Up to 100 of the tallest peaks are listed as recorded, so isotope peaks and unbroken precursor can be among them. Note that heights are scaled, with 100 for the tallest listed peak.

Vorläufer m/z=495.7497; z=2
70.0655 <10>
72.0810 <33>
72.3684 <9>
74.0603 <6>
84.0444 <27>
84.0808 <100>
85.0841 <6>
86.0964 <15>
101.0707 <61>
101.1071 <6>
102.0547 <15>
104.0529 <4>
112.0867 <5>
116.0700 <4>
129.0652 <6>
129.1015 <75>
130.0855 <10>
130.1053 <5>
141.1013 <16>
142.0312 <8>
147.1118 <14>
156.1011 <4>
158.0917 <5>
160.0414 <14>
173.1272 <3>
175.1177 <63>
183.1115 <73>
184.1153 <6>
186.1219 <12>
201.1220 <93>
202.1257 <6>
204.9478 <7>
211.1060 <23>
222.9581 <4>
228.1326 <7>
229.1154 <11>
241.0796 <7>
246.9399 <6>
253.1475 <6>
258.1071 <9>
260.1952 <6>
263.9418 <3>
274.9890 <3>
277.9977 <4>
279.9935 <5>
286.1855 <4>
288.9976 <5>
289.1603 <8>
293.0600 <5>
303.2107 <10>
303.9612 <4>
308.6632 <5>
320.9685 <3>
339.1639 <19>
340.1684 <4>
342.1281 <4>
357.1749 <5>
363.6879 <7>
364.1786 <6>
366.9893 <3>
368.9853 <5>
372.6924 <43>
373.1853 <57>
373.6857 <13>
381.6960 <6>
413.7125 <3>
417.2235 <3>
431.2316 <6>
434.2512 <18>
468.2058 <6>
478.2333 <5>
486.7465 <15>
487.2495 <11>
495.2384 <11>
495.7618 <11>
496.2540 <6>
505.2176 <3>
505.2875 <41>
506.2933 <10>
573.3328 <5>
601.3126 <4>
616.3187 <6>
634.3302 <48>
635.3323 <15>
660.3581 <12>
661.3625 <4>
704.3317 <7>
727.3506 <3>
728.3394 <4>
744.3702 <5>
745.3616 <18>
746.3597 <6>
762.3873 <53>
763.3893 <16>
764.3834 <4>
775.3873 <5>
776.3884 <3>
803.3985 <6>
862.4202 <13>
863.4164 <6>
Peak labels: imm. V at 72.0810, imm. E-H2O at 84.0444, imm. K-NH3 at 84.0808, imm. K-NH3+i at 85.0841, imm. Q at 101.0707, imm. K at 101.1071, a1 at 102.0547, imm. M at 104.0529, imm. R-NH3 at 112.0867, y1-NH3 at 158.0917, y1 at 175.1177, a2 at 201.1220, a2+i at 202.1257, b2-H2O at 211.1060, internal VQ at 228.1326, b2 at 229.1154, y4(2+) at 253.1475, internal QE at 258.1071, y2-NH3 at 286.1855, y2 at 303.2107, y5-H2O(2+) at 308.6632, b3-H2O at 339.1639, b3-H2O+i at 340.1684, b3 at 357.1749, y6-H2O(2+) at 372.6924, y6-NH3(2+) at 373.1853, y6-NH3(2+)+i at 373.6857, y6(2+) at 381.6960, y3-NH3 at 417.2235, y7(2+) at 431.2316, y3 at 434.2512, b4-H2O at 468.2058, prec-H2O(2+) at 486.7465, prec-H2O(2+)+i at 487.2495, y4 at 505.2875, y4+i at 506.2933, y5-H2O at 616.3187, y5 at 634.3302, y5+i at 635.3323, y6-H2O at 744.3702, y6-NH3 at 745.3616, y6-NH3+i at 746.3597, y6 at 762.3873, y6+i at 763.3893
Rank 1: EVQEAMKR
Chance of being right: 90%
Modifications: none | Calculated mass: 989.4964 Da | Intensity explained: 65% | Source protein: Chaperone protein DnaK (dnaK, A0A0K2GDF1) | Position in protein: 81-88 | Measured neutral mass: 989.485 Da | Order not shown by the fragments: none

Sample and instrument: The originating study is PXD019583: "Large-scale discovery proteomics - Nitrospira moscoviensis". Material from Nitrospira moscoviensis was analysed. Experimental condition: run type: fraction series; strain: M-1; genome: NZ_CP011801.1; material: cells; medium: NOB mineral salts medium with nitrite; setting: membrane bioreactor, steady state; extract: soluble protein fraction, high pH reversed-phase fractionated; fraction: high pH fraction 1. Proteolysis: trypsin. Which instrument? Q Exactive.